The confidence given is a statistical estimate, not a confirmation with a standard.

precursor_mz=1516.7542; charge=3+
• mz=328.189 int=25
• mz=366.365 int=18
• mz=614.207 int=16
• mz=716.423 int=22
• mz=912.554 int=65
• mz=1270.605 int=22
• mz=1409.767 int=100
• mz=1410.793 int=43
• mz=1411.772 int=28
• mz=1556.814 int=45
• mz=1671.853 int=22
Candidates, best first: {"VDLVDDEELLELVEM[Oxidation]EIRDLLSEYDFPGDDLPVIQGSALK": 0.60}
Marked peaks: 1409.767 = y14 | 912.554 = y9 | 1556.814 = y15 | 328.189 = b3 | 1671.853 = y16 | 716.423 = y7 | 1270.605 = b11

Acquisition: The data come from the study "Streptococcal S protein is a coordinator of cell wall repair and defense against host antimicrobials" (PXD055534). Sample from Streptococcus pneumoniae D39. Enzyme used for proteolysis: trypsin. The peptides were measured on Orbitrap Exploris 480.